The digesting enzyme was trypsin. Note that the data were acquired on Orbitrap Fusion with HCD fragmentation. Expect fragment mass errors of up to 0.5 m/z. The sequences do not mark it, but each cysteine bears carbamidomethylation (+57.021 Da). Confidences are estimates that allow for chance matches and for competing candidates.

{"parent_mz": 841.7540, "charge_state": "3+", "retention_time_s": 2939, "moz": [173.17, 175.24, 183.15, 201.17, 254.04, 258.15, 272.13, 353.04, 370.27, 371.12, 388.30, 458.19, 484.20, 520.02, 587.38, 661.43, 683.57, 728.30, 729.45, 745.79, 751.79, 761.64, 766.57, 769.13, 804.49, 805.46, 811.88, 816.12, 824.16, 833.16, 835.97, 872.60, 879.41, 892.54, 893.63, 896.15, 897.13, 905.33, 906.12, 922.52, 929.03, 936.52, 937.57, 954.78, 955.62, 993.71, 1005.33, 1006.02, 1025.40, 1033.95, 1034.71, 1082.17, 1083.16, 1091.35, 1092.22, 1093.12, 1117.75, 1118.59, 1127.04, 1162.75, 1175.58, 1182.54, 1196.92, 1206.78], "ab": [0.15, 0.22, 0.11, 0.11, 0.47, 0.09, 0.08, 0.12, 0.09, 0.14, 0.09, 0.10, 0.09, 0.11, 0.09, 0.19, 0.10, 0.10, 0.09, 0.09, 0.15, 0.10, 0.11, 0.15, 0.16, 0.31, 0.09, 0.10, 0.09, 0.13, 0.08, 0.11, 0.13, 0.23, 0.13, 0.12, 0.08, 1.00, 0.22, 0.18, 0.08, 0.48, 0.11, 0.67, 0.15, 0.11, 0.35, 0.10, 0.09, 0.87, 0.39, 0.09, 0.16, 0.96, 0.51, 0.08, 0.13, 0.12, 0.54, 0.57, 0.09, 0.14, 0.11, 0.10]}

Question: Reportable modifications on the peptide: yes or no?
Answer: The answer is no.

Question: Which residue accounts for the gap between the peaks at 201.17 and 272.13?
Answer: Gap 70.96: alanine (A), residue mass 71.04.

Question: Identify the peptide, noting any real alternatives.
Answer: LSAADGTVEASAETGRDPAHIALDR (99%)

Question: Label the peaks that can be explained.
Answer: a2 = 173.17, y1 = 175.24, b2-18 = 183.15, b2 = 201.17, b3 = 272.13, b5 = 458.19, y5 = 587.38, y12(2+) = 661.43, y14(2+) = 761.64, precursor-18(3+) = 835.97, y8 = 892.54, y8 isotope = 893.63, y17(2+) = 905.33, y18(2+) = 954.78, y19(2+) = 1005.33, b21(2+) = 1025.40, y20(2+) = 1033.95, y21(2+) = 1091.35, b23(2+) or y22-18(2+) = 1117.75, y22(2+) = 1127.04